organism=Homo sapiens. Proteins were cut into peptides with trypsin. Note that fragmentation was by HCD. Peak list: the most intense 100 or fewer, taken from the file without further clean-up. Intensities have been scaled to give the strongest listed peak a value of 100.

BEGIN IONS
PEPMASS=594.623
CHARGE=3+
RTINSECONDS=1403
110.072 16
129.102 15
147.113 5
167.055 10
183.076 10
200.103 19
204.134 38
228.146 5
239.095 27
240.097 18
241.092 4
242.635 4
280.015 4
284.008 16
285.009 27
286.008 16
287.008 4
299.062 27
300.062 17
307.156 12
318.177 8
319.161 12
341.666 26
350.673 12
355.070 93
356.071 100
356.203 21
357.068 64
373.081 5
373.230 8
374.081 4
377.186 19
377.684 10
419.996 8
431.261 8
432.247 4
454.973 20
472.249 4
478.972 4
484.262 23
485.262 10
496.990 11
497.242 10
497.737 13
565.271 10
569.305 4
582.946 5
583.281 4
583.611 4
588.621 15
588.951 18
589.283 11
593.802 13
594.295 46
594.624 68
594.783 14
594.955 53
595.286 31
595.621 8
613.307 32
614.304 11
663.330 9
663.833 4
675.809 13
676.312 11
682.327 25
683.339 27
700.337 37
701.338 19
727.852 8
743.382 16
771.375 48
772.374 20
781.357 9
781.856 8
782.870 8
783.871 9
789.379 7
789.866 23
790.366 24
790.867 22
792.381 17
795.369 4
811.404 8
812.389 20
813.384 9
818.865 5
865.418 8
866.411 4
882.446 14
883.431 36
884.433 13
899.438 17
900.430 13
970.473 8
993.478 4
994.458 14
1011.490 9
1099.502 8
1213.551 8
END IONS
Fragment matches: 110.072 imm. H, 129.102 y1-H2O, 147.113 y1, 200.103 internal-AQ, 204.134 y2, 228.146 b2, 242.635 b4(2+), 307.156 b5(2+), 319.161 y3, 341.666 b6-H2O(2+), 350.673 b6(2+), 356.203 b3, 377.186 b7-H2O(2+), 377.684 b7-H2O(2+)+i, 432.247 y4, 484.262 b4, 485.262 b4+i, 497.242 y9-H2O(2+), 497.737 y9-NH3(2+), 569.305 y5, 588.621 precursor-H2O(3+), 588.951 precursor-H2O(3+)+i, 589.283 precursor-H2O(3+)+2i, 594.624 precursor(3+), 594.955 precursor(3+)+i, 595.286 precursor(3+)+2i, 595.621 precursor(3+)+3i, 613.307 b5, 675.809 b12(2+), 676.312 b12(2+)+i, 682.327 b6-H2O, 683.339 y6, 700.337 b6, 701.338 b6+i, 743.382 a7, 771.375 b7, 772.374 b7+i, 781.357 b14-NH3(2+), 781.856 b14-NH3(2+)+i, 789.866 b14(2+), 790.366 b14(2+)+i, 790.867 b14(2+)+2i, 795.369 y7-NH3, 812.389 y7, 865.418 y8-H2O, 883.431 y8, 884.433 y8+i, 899.438 b8, 970.473 b9, 993.478 y9-H2O, 994.458 y9-NH3, 1011.490 y9, 1099.502 b10, 1213.551 b11
Top candidate: RAQQESAQAENHLN[Deamidated]GK, confident, 99%
Mods: deamidation on N14; Formula: C71H116N26O28; Calculated monoisotopic mass: 1780.8452 Da; Backbone bonds with an ion: 14 of 15; Protein: Intraflagellar transport protein 43 homolog (IFT43, Q96FT9); Neutral mass: 1780.847 Da